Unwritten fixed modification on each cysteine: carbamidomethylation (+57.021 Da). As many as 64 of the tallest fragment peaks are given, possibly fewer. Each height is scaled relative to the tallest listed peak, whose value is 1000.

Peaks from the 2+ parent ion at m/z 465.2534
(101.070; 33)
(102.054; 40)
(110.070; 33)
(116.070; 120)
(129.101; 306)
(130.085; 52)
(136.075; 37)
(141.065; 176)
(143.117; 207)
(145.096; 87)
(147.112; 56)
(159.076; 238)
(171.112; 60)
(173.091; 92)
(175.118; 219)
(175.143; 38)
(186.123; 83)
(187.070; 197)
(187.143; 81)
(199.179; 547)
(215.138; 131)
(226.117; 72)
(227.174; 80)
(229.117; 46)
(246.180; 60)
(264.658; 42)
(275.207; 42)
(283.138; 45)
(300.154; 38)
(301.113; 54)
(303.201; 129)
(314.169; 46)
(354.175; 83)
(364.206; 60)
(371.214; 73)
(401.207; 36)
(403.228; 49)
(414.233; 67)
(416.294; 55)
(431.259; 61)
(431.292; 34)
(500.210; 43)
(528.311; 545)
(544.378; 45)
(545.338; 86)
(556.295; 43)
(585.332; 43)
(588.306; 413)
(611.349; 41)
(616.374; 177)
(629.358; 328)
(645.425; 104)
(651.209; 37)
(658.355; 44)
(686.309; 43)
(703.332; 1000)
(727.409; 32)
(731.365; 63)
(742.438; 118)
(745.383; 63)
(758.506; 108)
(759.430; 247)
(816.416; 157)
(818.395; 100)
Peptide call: LIDGQVER 0.99
PTMs: none; Formula: C39H68N12O14; Calculated mass: 928.4978 Da; Mass error: -6.0 ppm; Explained intensity: 33%; Bond coverage: 5 of 7; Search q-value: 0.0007; Protein: Trigger factor, N-terminal domain protein (Fjoh_1701, A5FJ86); Position in protein: 138-145; Protein's organism: Flavobacterium johnsoniae; Residues whose order the peaks leave open: G4-Q5, V6-E7
Labelled peaks: Imm-Q (101.070); Imm-E (102.054); y1 (175.118); a2 (199.179); b2 (227.174); int(DGQ) (301.113); y3 (403.228); y5 (588.306); y6-NH3 (686.309); y6 (703.332); y7 (816.416)
Looks chimeric with: TAITLGVKK, charge 2, m/z 465.80; its peaks: y1 (147.112); b2 (173.091); y2 (275.207); y4 (431.292); y5 (544.378); y6 (645.425); y7 (758.506)

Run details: Species of origin: Flavobacterium johnsoniae UW101. Enzyme used for proteolysis: trypsin. Which instrument? Orbitrap Fusion Lumos.